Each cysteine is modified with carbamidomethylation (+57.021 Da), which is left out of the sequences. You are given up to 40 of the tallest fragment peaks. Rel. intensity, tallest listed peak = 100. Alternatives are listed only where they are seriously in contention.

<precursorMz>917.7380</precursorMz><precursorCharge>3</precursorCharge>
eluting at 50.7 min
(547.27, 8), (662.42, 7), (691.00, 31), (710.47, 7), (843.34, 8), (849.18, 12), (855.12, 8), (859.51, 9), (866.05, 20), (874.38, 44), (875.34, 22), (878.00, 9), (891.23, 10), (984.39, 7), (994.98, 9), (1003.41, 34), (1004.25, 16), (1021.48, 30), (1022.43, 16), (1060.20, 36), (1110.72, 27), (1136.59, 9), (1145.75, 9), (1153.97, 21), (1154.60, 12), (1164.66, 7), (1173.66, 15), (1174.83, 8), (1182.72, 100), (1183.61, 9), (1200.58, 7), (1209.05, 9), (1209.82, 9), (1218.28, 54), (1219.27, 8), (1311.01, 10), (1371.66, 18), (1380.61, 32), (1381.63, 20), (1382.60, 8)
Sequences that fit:
1. MGQAGSTISNSHAQ[Deamidated]PFDFPDDSQNAK (0.55)
2. MGQAGSTISN[Deamidated]SHAQPFDFPDDSQNAK (0.40)
Protein's organism: Mus musculus | Observed mass: 2750.192 Da
Marked peaks under the best match: 547.27 y5, 662.42 y6, 691.00 y12²⁺, 855.12 y24³⁺, 859.51 y15²⁺, 866.05 b17²⁺, 874.38 y8, 875.34 y8 isotope, 1003.41 y18²⁺, 1021.48 y9, 1022.43 y9 isotope, 1060.20 y19²⁺, 1110.72 y20²⁺, 1136.59 y10, 1153.97 y21²⁺, 1173.66 y22-H2O²⁺, 1182.72 y22²⁺, 1209.05 y23-H2O²⁺, 1218.28 y23²⁺, 1311.01 y25²⁺, 1371.66 b14, 1380.61 y12, 1381.63 y12 isotope

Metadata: The study covers Mus musculus and Rattus norvegicus. Multi-epitope affinity purifications with many antibodies against synaptic proteins, using solubilized mouse brain membranes, were analysed by label-free MS to map trans-synaptic protein networks; IgG and target-knockout APs serve as negative controls. Knockdown of the tetraspanin T178B in cultured neurons tested its role in the Neurexin-T178-PTPR core module. For digestion, trypsin was used. Expect fragment mass errors of up to 0.5 m/z.